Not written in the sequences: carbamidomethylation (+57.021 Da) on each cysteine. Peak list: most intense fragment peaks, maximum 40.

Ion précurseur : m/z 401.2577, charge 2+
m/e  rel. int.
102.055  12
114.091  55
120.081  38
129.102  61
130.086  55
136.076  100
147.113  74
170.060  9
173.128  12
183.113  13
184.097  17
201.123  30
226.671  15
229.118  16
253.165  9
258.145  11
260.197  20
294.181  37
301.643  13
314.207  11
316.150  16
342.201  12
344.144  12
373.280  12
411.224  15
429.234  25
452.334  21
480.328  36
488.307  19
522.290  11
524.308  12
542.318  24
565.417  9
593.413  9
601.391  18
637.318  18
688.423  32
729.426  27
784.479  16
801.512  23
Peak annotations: 147.113 y1; 260.197 y2; 373.280 y3; 488.307 y4; 601.391 y5; 688.423 y6; 201.123 b2; 314.207 b3; 429.234 b4; 542.318 b5; 129.102 y1-H2O; 130.086 y1-NH3; 183.113 b2-H2O; 411.224 b4-H2O; 524.308 b5-H2O; 173.128 a2; 801.512 prec; 316.150 int SID; 342.201 int IDL
Suggested sequence: LSIDLIK
Probability: 0.50
Other possibilities: ISLDIIK, probability 0.50
I/L variants: identical fragment masses.
Observed mass: 800.501 Da

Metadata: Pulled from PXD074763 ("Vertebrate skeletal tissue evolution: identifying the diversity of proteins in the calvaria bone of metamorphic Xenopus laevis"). Sampled organism(s): Xenopus laevis. Proteolysis: trypsin. Acquisition instrument: Q Exactive HF-X. Fragments with a clear isotope pattern were recalculated as singly charged ions.